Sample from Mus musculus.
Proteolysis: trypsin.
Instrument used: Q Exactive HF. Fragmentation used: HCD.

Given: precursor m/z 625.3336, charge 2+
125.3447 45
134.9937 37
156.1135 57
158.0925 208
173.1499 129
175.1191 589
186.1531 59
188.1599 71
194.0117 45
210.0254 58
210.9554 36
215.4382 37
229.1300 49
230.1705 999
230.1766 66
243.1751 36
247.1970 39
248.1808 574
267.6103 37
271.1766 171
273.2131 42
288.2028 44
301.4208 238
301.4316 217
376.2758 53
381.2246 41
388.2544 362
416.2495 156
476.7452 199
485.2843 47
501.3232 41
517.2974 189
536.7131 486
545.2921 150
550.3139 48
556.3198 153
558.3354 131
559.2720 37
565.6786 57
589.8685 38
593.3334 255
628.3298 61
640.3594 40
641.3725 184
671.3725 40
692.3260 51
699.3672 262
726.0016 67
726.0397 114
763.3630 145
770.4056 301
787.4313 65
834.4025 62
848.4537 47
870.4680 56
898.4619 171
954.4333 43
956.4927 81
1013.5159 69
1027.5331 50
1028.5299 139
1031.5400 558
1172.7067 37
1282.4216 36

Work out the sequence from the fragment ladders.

The precursor's neutral mass is 1248.653 Da, given m/z 625.3336 and charge 2+.

y series from the C-terminal end, starting value H2O + H+ (19.018):
y1 175.1191: +156.1013 = R
y2 288.2028: +113.0837 = L/I
y? 558.3354: +270.1326 = a gap that may be N + R (this step gives no order)
From the last y ion to the intact peptide (MH+): 691.32 = residues not identified by this step

b series, N-terminal residue first, counted from a proton (1.007):
b1 416.2495: +415.2422 = W with the terminal +229.16
b2 545.2921: +129.0426 = E
b3 692.3260: +147.0339 = M(+15.99)
b4 763.3630: +71.0370 = A
b5 834.4025: +71.0395 = A
Delta mass, final b ion to full peptide (MH+ minus water): 397.25 = residues not identified by this step

b 834.4025 plus y 288.2028 differs from the neutral mass plus two protons by 128.06 = Q

With a calculated mass of 1248.649 Da, [TMT6plex]-WEM[Oxidation]AAQLR is the matched peptide. The masses do not tell L from I, so that choice is not read from the ladders.

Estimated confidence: 99%
Fragment assignments: y1-NH3 (158.0925), y1 (175.1191), tag ion (230.1705), y2-NH3 (271.1766), y2 (288.2028), a1 (388.2544), b1 (416.2495), a2 (517.2974), b2 (545.2921), y5 (558.3354), precursor-CH4SO^2 (593.3334), b3-CH4SO (628.3298), y6-CH4SO (641.3725), b3 (692.3260), b4-CH4SO (699.3672), b4 (763.3630), b5-CH4SO (770.4056), b5 (834.4025), b6-CH4SO (898.4619)